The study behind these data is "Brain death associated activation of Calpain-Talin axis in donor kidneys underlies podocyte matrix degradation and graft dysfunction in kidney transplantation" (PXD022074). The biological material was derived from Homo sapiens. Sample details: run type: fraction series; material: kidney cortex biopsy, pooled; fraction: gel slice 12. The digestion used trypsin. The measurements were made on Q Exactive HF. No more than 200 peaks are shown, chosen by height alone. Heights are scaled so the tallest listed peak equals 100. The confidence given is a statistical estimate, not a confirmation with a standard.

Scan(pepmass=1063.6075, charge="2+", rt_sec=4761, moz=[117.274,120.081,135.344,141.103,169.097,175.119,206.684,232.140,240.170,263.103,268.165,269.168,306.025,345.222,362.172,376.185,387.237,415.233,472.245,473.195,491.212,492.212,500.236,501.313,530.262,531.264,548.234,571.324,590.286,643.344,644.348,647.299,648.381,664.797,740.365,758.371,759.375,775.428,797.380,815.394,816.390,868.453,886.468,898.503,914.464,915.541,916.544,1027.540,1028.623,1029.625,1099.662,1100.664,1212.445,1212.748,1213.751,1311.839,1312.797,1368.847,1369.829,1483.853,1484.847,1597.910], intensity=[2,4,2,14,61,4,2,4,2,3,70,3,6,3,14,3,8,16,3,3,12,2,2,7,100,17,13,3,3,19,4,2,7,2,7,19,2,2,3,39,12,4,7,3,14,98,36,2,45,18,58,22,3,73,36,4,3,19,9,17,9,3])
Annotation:
120.081	immonium F
141.103	a2
169.097	b2
175.119	y1
232.140	y2
240.170	a3
263.103	internal-FD
268.165	b3
269.168	b3 isotope
345.222	y3
362.172	internal-VFD
376.185	internal-FDL
387.237	a4
415.233	b4
491.212	internal-FDLD
492.212	internal-FDLD isotope
501.313	y5
530.262	b5
531.264	b5 isotope
571.324	internal-PAVFGV
643.344	b6
644.348	b6 isotope
648.381	y6
740.365	b7-H2O
758.371	b7
759.375	b7 isotope
797.380	b8-H2O
815.394	b8
816.390	b8 isotope
886.468	a9
914.464	b9
915.541	y9
916.544	y9 isotope
1027.540	b10
1028.623	y10
1029.625	y10 isotope
1099.662	y11
1100.664	y11 isotope
1212.748	y12
1213.751	y12 isotope
1368.847	y14
1483.853	y15
1484.847	y15 isotope
Assignment: [Delta:H(2)C(2)]-AAVFDLDGVLALPAVFGVLGR
P(correct): 0.90
Alternatives: nothing close
Modified residues: an acetaldehyde adduct on the N-terminus; Precursor error: +3.2 ppm; Explained intensity: 93%; Cleavages seen: 16 of 20; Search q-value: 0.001; Source protein: Bifunctional epoxide hydrolase 2 (EPHX2, P34913); Residues: 5-25; Taxon: Homo sapiens; Precursor neutral mass: 2125.200 Da; Residues the ladder does not order: A1-A2, P13-V15, G17-V18